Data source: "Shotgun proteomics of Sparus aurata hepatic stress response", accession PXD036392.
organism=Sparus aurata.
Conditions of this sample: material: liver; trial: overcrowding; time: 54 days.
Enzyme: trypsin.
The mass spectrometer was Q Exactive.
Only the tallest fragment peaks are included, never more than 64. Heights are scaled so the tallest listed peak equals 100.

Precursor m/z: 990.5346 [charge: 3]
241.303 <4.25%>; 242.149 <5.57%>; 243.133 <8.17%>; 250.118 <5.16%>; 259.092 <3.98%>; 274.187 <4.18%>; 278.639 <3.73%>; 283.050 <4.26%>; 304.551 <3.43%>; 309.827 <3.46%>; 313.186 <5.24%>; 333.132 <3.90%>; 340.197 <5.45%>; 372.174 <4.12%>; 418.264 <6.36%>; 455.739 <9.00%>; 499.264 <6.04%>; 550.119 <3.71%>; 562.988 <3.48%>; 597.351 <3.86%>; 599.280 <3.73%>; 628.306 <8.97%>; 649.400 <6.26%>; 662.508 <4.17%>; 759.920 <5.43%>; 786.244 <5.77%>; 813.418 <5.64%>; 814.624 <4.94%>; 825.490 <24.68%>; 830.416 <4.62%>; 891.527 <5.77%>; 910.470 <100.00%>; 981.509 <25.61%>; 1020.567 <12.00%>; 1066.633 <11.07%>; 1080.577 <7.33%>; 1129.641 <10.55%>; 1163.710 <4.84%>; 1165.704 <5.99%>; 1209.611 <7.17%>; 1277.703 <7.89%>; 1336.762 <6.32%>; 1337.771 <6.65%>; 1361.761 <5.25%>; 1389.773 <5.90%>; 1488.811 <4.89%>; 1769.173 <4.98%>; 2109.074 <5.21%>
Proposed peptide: AAVAWEPNKPLVIEEIEVAPPQANEVR
P(correct): 90%
Other possibilities: none
Modifications: none | Molecular formula: C134H213N35O41 | Monoisotopic mass: 2968.5658 Da | Bond coverage: 12 of 26 | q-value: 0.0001 | Species: Sparus aurata | Precursor neutral mass: 2968.582 Da | Order not fixed by the main ion series: A1-V3, P7-I13, E15-I16, P21-E25, V26-R27
Peak assignments:
ion	m/z
y2	274.187
y7	813.418
y8	910.470
y8++	455.739
y9	981.509
y10	1080.577
y11	1209.611
b3	242.149
b4	313.186
b5	499.264
b6	628.306
b13	1389.773
b14++	759.920
internal-IE	243.133
internal-EE	259.092
internal-PNK	340.197
internal-IEE	372.174
internal-PNKPLV	649.400